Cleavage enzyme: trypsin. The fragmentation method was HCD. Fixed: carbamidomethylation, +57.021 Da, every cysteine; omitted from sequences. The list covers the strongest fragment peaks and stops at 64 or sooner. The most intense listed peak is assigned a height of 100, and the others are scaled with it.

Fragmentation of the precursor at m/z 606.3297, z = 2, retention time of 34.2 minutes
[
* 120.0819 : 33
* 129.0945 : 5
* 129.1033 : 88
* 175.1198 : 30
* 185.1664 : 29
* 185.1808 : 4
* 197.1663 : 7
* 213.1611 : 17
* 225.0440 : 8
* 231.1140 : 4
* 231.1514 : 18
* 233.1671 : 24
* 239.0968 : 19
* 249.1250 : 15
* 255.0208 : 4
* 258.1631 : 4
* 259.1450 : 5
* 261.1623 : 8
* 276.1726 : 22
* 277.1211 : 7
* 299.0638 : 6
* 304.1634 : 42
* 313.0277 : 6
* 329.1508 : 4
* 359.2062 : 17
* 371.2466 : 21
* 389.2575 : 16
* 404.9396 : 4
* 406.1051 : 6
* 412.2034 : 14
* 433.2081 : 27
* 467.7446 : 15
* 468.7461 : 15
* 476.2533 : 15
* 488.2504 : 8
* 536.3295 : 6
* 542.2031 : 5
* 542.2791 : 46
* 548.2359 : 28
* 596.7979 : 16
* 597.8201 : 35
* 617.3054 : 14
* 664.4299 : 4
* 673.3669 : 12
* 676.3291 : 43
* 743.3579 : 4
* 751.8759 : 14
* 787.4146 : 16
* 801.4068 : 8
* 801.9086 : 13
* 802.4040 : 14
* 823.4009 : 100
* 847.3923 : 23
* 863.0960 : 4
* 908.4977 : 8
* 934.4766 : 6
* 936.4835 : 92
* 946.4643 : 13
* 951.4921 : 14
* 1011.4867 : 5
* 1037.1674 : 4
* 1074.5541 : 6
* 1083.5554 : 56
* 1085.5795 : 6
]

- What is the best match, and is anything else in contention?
  KFIFKDEER (confidence 99%)

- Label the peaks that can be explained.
  823.4009 = y6, 936.4835 = y7, 1083.5554 = y8, 542.2791 = y8^2, 676.3291 = y5, 304.1634 = y2, 597.8201 = p-17^2, 120.0819 = immonium F, 175.1198 = y1, 548.2359 = y4, 433.2081 = y3, 233.1671 = internal FI-28, 276.1726 = b2, 371.2466 = b3-18, 389.2575 = b3, 468.7461 = y7^2, 412.2034 = y6^2, 261.1623 = internal FI, 908.4977 = b7, 536.3295 = b4, 259.1450 = b2-17, 664.4299 = b5, 258.1631 = b2-18

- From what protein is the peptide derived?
  Tribbles homolog 2 (TRIB2, Q92519), residues 180 to 188.

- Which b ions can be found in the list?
  b2, b3, b4, b5 and b7.

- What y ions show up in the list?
  y1, y2, y3, y4, y5, y6, y7 and y8.

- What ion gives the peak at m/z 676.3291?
  Ion: y5. m/z: 676.3291. Corresponds to the last 5 residues (KDEER), charge 1+.